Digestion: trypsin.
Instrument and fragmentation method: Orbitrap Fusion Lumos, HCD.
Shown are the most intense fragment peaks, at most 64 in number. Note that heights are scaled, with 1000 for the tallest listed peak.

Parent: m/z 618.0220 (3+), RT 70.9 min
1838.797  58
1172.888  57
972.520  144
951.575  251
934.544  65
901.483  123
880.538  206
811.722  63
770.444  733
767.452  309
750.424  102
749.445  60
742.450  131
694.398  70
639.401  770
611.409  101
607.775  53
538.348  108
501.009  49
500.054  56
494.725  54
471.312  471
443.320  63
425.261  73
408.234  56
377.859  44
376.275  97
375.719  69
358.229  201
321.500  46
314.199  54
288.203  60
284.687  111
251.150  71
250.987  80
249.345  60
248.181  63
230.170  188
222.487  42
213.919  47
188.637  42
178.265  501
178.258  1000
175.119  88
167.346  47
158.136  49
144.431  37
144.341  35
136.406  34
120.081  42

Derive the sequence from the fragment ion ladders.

For precursor m/z 618.0220 and charge 3+: neutral mass 1851.044 Da.

From a start of water plus a proton (19.018), the y ions read from the C-terminal end:
y1 175.119: +156.101 = R
y2 288.203: +113.084 = L/I
y3 425.261: +137.058 = H
y4 538.348: +113.087 = L/I
y6 767.452: +229.104 = possibly Q + T (order not shown)
y7 880.538: +113.086 = L/I
y8 951.575: +71.037 = A
The whole peptide (MH+) lies 900.48 above the last y ion, matching an open gap

b-ion ladder, read starting at the N-terminus, from a single proton (1.007):
b1 358.229: +357.222 = Q with the terminal +229.16
b2 471.312: +113.083 = L/I
b4 639.401: +168.089 = possibly A + P (order not shown)
b5 770.444: +131.043 = M
b6 901.483: +131.039 = M
b7 972.520: +71.037 = A

These steps get as far as [+229.1629]-QL(168.089 Da)MMAL(229.104 Da)LHLR, leaving the gaps open. L stands for leucine or isoleucine, which have the same mass.

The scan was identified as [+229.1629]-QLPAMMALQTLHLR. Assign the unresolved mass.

PA weighs 168.090, for the gap of 168.089.
QT weighs 229.106, for the gap of 229.104.
Total: 1851.043 Da calculated, 1851.044 Da from the precursor.

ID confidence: firm, 99%
Fragment assignments: y1+ 175.12, cleaved tag 230.17, internal-LH 251.15, y2+ 288.20, b1+ 358.23, y6-NH3++ 375.72, y3-NH3+ 408.23, y3+ 425.26, a2+ 443.32, b2+ 471.31, y4+ 538.35, a4+ 611.41, b4+ 639.40, a5+ 742.45, y6-H2O+ 749.45, y6-NH3+ 750.42, y6+ 767.45, b5+ 770.44, y7+ 880.54, b6+ 901.48, y8-NH3+ 934.54, y8+ 951.58, b7+ 972.52